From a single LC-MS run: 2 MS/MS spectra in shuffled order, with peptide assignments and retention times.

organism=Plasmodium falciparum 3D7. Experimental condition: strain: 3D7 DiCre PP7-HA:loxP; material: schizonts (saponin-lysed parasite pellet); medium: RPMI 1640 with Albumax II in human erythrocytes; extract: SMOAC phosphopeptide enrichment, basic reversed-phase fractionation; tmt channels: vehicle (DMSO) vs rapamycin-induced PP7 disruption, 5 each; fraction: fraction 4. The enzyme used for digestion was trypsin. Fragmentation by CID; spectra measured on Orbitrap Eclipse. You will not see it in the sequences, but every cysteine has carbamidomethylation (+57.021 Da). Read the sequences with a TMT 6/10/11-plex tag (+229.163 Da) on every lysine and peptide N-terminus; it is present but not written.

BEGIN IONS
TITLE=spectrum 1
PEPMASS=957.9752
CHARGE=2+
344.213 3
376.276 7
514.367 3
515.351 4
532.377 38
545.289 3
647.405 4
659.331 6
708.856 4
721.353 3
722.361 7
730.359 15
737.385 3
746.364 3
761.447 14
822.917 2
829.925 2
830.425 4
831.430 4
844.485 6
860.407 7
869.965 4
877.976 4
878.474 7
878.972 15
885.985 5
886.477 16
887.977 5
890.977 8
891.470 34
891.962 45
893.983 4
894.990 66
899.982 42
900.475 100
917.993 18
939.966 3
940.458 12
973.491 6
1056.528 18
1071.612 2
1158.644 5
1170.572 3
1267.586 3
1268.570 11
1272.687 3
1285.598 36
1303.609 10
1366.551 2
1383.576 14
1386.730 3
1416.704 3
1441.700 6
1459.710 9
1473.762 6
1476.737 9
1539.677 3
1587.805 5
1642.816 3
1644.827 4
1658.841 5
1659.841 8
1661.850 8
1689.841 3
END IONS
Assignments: 376.276 [y1]; 532.377 [y2]; 647.405 [y3]; 761.447 [y4]; 344.213 [b1]; 545.289 [b3]; 659.331 [b4]; 746.364 [b5]; 860.407 [b6]; 973.491 [b7]; 1383.576 [b10]; 1539.677 [b11]; 514.367 [y2-H2O]; 515.351 [y2-NH3]; 844.485 [y5-H3PO4]; 1071.612 [y7-H3PO4]; 1158.644 [y8-H3PO4]; 1272.687 [y9-H3PO4]; 1386.730 [y10-H3PO4]; 1473.762 [y11-H3PO4]; 737.385 [y11-H3PO4²⁺]; 1056.528 [b8-H3PO4]; 1170.572 [b9-H3PO4]; 1285.598 [b10-H3PO4]; 1366.551 [b10-NH3]; 1441.700 [b11-H3PO4]; 721.353 [b11-H3PO4²⁺]
First choice: NSNNSNLT(ph)NDRK - 0.99
RT: 24.8 min

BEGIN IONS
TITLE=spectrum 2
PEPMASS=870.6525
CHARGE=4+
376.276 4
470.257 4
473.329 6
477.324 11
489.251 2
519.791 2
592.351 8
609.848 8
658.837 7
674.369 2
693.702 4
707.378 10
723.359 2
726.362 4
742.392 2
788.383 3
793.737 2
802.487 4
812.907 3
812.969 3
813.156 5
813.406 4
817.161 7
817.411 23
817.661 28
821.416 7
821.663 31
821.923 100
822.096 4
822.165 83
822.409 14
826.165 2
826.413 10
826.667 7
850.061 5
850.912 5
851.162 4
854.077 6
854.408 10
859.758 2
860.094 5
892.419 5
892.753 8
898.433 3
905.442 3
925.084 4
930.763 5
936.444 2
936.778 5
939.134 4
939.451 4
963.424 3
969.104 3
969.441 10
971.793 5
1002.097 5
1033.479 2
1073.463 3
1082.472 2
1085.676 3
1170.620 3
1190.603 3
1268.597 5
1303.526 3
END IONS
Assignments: 376.276 [y1]; 477.324 [y2]; 592.351 [y3]; 707.378 [y4]; 822.409 [y5]; 1303.526 [y9]; 1082.472 [y16²⁺]; 519.791 [b5²⁺]; 658.837 [b7²⁺]; 723.359 [b8²⁺]; 726.362 [b14³⁺]; 788.383 [b16³⁺]; 925.084 [b19³⁺]; 963.424 [b20³⁺]; 905.442 [y6-H3PO4]; 1033.479 [y16-H3PO4²⁺]; 1073.463 [y16-H2O²⁺]; 470.257 [b3-H3PO4]; 609.848 [b7-H3PO4²⁺]; 674.369 [b8-H3PO4²⁺]
First choice: NGS(ph)LKYDEGREIFEGENT(ph)DDDTK - 0.99
RT: 98.7 min